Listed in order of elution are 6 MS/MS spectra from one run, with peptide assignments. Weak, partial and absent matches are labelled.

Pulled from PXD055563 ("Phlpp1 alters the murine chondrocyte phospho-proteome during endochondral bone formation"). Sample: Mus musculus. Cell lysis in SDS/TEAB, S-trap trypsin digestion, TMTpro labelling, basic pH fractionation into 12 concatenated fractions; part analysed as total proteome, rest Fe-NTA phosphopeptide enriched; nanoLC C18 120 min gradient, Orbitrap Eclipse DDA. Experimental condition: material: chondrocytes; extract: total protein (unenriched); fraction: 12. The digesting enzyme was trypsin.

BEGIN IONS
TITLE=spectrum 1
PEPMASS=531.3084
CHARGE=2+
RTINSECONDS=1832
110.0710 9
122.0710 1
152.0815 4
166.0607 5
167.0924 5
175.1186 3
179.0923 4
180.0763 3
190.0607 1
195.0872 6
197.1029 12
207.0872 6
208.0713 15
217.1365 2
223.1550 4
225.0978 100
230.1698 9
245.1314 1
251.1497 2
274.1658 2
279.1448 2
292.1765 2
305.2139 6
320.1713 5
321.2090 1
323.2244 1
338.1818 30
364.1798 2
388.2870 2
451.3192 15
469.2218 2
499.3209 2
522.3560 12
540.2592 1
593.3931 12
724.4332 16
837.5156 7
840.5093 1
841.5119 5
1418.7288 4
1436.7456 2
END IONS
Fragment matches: 451.3192 -> y_1 +K[+304.2071], 522.3560 -> y_2 +A, 593.3931 -> y_3 +A, 724.4332 -> y_4 +M, 837.5156 -> y_5 +I, 225.0978 -> b_2 +SH, 338.1818 -> b_3 +I, 469.2218 -> b_4 +M, 540.2592 -> b_5 +A, 207.0872 -> b_2-H2O, 320.1713 -> b_3-H2O, 197.1029 -> a_2, 217.1365 -> internal IM-CO, 223.1550 -> internal HI-CO, 245.1314 -> internal IM, 251.1497 -> internal HI, 110.0710 -> Imm-H, 305.2139 -> cleaved tag
First choice: SHIMAAK[+304.2071] (prob. 99%)
Modified residues: a TMTpro tag on K7
Precursor mass error: -0.1 ppm
Explained intensity: 75%
Taxon: Mus musculus
Observed mass: 1060.602 Da

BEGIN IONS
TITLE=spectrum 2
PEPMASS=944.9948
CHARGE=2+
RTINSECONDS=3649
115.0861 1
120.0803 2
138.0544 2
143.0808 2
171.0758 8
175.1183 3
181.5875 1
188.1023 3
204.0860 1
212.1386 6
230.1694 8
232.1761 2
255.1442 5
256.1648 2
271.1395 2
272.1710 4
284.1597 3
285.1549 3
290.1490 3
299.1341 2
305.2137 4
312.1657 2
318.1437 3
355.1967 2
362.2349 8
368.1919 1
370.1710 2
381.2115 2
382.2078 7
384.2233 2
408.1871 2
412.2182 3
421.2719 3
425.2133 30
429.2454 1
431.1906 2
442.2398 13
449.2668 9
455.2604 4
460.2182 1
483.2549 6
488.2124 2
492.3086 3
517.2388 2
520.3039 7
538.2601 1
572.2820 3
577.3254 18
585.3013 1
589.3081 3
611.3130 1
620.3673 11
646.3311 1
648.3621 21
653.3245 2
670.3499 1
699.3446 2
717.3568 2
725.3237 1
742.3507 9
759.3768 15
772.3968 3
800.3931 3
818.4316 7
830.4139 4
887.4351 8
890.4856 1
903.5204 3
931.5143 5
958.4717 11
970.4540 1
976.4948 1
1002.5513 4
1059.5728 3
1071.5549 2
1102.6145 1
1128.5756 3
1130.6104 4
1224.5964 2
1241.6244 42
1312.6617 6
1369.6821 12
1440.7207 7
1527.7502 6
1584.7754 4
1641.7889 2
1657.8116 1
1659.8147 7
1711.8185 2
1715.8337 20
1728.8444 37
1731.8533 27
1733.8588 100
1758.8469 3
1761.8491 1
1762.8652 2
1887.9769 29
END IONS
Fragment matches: 175.1183 -> y_1 +R, 272.1710 -> y_2 +P, 442.2398 -> y_4 +P[+15.9949]G, 589.3081 -> y_5 +F, 646.3311 -> y_6 +G, 759.3768 -> y_7 +P[+15.9949], 830.4139 -> y_8 +A, 887.4351 -> y_9 +G, 958.4717 -> y_10 +A, 1071.5549 -> y_11 +I, 1128.5756 -> y_12 +G, 1241.6244 -> y_13 +P[+15.9949], 1312.6617 -> y_14 +A, 1369.6821 -> y_15 +G, 1440.7207 -> y_16 +A, 1527.7502 -> y_17 +S, 362.2349 -> b_1 +[+304.2071]-G, 449.2668 -> b_2 +S, 520.3039 -> b_3 +A, 577.3254 -> b_4 +G, 648.3621 -> b_5 +A, 818.4316 -> b_7 +P[+15.9949]G, 931.5143 -> b_8 +I, 1002.5513 -> b_9 +A, 1059.5728 -> b_10 +G, 1130.6104 -> b_11 +A, 255.1442 -> y_2-NH3, 312.1657 -> y_3-NH3, 425.2133 -> y_4-NH3, 572.2820 -> y_5-NH3, 742.3507 -> y_7-NH3, 1224.5964 -> y_13-NH3, 421.2719 -> a_2, 492.3086 -> a_3, 620.3673 -> a_5, 903.5204 -> a_8, 1102.6145 -> a_11, 143.0808 -> internal P[+15.9949]G-CO, 171.0758 -> internal P[+15.9949]G, 284.1597 -> internal P[+15.9949]GI, 299.1341 -> internal GAP[+15.9949]G, 318.1437 -> internal P[+15.9949]GF, 355.1967 -> internal AP[+15.9949]GI, 412.2182 -> internal P[+15.9949]GIAG, 431.1906 -> internal P[+15.9949]GFP[+15.9949], 483.2549 -> internal P[+15.9949]GIAGA, 488.2124 -> internal P[+15.9949]GFP[+15.9949]G, 120.0803 -> Imm-F, 305.2137 -> cleaved tag
First choice: [+304.2071]-GSAGAP[+15.9949]GIAGAP[+15.9949]GFP[+15.9949]GPR (prob. 75%)
Observed mass: 1887.975 Da

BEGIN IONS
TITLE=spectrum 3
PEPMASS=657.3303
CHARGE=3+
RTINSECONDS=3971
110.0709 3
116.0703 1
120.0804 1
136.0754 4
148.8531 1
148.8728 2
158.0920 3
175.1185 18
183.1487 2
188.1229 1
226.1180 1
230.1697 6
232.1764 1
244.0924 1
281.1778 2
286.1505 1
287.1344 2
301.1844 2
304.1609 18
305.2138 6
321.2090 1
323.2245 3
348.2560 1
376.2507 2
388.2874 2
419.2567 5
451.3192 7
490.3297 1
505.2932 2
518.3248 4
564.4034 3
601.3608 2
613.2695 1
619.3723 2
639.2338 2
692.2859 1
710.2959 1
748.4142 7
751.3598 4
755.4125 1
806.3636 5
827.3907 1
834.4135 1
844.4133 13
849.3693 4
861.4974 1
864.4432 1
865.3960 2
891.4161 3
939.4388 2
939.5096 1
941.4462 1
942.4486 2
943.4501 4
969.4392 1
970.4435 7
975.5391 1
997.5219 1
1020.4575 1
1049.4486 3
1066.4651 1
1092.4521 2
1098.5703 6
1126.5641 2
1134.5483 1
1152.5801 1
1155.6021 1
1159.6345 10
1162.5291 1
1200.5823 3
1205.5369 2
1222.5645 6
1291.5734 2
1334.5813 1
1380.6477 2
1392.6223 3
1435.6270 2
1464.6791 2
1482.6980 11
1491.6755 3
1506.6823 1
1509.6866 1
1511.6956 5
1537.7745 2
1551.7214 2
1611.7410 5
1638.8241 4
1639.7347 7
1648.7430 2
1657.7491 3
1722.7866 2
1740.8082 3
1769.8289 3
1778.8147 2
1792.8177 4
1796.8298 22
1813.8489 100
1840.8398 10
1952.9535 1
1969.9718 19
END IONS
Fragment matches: 175.1185 -> y_1 +R, 304.1609 -> y_2 +E, 844.4133 -> y_7, 1222.5645 -> y_10 +LNE[+21.9819], 1551.7214 -> y_13 +VTE, 419.2567 -> b_1 +[+304.2071]-N, 518.3248 -> b_2 +V, 619.3723 -> b_3 +T, 748.4142 -> b_4 +E, 861.4974 -> b_5 +L, 975.5391 -> b_6 +N, 1126.5641 -> b_7 +E[+21.9819], 1537.7745 -> b_11, 158.0920 -> y_1-NH3, 286.1505 -> y_2-H2O, 287.1344 -> y_2-NH3, 827.3907 -> y_7-NH3, 1092.4521 -> y_9-NH3, 1205.5369 -> y_10-NH3, 1334.5813 -> y_11-NH3, 1435.6270 -> y_12-NH3, 601.3608 -> b_3-H2O, 490.3297 -> a_2, 1098.5703 -> a_7, 1969.9718 -> precursor, 305.2138 -> cleaved tag
First choice: [+304.2071]-NVTELNEPLSNEER, carrying a sodium ion in place of a proton (+21.982 Da) at an undetermined site (prob. 90%)
Taxon: Mus musculus
Observed mass: 1968.969 Da

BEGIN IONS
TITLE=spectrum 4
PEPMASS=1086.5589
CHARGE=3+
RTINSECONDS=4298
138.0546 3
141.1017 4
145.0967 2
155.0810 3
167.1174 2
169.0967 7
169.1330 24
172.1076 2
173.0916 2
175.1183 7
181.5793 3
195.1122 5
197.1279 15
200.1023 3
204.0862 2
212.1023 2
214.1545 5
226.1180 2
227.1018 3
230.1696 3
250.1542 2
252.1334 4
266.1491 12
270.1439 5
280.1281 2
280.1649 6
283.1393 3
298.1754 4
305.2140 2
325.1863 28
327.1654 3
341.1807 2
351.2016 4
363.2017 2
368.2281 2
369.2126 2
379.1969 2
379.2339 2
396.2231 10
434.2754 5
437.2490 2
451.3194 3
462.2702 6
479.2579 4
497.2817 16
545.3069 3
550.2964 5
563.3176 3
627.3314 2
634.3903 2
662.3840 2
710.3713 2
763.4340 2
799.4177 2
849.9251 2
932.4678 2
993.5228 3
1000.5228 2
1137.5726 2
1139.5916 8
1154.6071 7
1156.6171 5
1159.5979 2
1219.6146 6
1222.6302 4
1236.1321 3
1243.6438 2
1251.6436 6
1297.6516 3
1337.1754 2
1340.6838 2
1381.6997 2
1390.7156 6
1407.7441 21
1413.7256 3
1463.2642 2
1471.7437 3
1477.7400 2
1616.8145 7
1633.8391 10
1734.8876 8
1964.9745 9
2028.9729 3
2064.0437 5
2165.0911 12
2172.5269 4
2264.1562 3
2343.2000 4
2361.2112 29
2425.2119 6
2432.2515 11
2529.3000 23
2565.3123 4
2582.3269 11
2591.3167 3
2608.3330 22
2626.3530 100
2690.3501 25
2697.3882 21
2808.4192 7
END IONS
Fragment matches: 175.1183 -> y_1 +R, 1156.6171 -> y_11, 1471.7437 -> y_14 +PAM[+15.9949], 2028.9729 -> y_19, 2425.2119 -> y_23, 2690.3501 -> y_26 +PPA, 173.0916 -> b_2 +TA, 270.1439 -> b_3 +P, 369.2126 -> b_4 +V, 799.4177 -> y_7-NH3, 1139.5916 -> y_11-NH3, 1407.7441 -> y_14-CH4SO, 1633.8391 -> y_16-CH4SO, 1734.8876 -> y_17-CH4SO, 1964.9745 -> y_19-CH4SO, 2064.0437 -> y_20-CH4SO, 2165.0911 -> y_21-CH4SO, 2264.1562 -> y_22-CH4SO, 2361.2112 -> y_23-CH4SO, 2432.2515 -> y_24-CH4SO, 2529.3000 -> y_25-CH4SO, 2626.3530 -> y_26-CH4SO, 1337.1754 -> y_26-NH3 2+, 2697.3882 -> y_27-CH4SO, 155.0810 -> b_2-H2O, 252.1334 -> b_3-H2O, 351.2016 -> b_4-H2O, 479.2579 -> b_5-H2O, 550.2964 -> b_6-H2O, 145.0967 -> a_2
First choice: TAPVQAPPAPVTVTETPEPAM[+15.9949]PSGVYRPPGAR (prob. 55%) / TAPVQAPPAPVTVTETPEP[+15.9949]AMPSGVYRPPGAR (prob. 30%)
The doubt is over which residue is modified.
Taxon: Mus musculus
Observed mass: 3256.655 Da

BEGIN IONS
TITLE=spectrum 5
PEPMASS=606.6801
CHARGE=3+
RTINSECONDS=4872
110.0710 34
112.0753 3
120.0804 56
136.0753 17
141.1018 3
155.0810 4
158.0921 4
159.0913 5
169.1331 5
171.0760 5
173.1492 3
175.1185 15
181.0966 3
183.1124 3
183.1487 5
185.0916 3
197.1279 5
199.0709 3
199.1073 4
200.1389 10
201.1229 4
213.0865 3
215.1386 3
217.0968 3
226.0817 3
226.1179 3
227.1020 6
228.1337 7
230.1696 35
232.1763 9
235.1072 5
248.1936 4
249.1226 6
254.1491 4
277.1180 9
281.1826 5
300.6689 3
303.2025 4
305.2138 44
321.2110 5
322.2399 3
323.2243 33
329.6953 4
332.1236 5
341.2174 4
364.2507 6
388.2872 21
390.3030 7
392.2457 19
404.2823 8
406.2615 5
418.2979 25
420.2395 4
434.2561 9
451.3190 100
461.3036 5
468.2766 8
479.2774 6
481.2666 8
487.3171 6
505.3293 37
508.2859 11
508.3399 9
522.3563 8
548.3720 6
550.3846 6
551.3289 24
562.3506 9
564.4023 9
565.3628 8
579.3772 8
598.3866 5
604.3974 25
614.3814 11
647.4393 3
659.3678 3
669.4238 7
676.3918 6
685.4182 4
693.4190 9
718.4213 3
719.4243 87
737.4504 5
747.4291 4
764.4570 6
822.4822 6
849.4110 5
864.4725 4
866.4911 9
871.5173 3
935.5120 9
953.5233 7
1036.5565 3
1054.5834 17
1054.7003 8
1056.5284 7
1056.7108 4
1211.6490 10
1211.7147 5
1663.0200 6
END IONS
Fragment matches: 451.3190 -> y_1 +K[+304.2071], 579.3772 -> y_2 +Q, 693.4190 -> y_3 +N, 764.4570 -> y_4 +A, 392.2457 -> b_1 +[+304.2071]-S, 505.3293 -> b_2 +L, 604.3974 -> b_3 +V, 719.4243 -> b_4 +D, 866.4911 -> b_5 +F, 953.5233 -> b_6 +S, 562.3506 -> y_2-NH3, 676.3918 -> y_3-NH3, 747.4291 -> y_4-NH3, 487.3171 -> b_2-H2O, 935.5120 -> b_6-H2O, 1036.5565 -> b_7-H2O, 364.2507 -> a_1, 120.0804 -> Imm-F, 305.2138 -> cleaved tag
First choice: [+304.2071]-SLVDFSTANQK[+304.2071] (prob. 99%)
Modified residues: a TMTpro tag on the N-terminus and a TMTpro tag on K11
Precursor mass error: +0.3 ppm
Explained intensity: 42%
Taxon: Mus musculus
Observed mass: 1817.018 Da
Termini: one end was not made by the enzyme

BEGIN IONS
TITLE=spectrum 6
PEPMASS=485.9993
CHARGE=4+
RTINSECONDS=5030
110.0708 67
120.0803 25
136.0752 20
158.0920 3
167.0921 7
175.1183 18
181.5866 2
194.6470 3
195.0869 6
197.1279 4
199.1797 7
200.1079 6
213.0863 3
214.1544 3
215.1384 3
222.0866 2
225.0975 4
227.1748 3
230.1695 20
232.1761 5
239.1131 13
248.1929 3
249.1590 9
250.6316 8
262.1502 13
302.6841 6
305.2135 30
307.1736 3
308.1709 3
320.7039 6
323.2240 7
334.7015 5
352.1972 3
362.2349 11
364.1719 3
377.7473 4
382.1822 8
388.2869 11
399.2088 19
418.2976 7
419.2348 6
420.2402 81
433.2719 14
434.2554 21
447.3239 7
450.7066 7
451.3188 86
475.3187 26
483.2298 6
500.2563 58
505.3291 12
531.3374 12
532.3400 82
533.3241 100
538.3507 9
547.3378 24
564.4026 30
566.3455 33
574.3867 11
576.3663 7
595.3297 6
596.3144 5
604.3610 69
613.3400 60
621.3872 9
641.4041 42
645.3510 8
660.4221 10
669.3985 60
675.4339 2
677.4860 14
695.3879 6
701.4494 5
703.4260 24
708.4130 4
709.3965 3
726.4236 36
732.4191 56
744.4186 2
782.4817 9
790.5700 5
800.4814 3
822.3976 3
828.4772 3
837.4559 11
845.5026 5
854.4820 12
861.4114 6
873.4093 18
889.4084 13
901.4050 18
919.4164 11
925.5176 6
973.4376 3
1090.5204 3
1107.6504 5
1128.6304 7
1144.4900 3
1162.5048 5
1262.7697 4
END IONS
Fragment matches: 175.1183 -> y_1 +R, 262.1502 -> y_2 +S, 399.2088 -> y_3 +H, 200.1079 -> y_3 2+, 500.2563 -> y_4 +T, 250.6316 -> y_4 2+, 613.3400 -> y_5 +I, 307.1736 -> y_5 2+, 433.2719 -> b_2 +[+304.2071]-AG, 158.0920 -> y_1-NH3, 382.1822 -> y_3-NH3, 483.2298 -> y_4-NH3, 595.3297 -> y_5-H2O, 596.3144 -> y_5-NH3, 110.0708 -> Imm-H, 136.0752 -> Imm-Y, 305.2135 -> cleaved tag
First choice: [+304.2071]-AGLN[+0.9840]EM[+15.9949]VEYITHSR (prob. 45%)
Observed mass: 1939.968 Da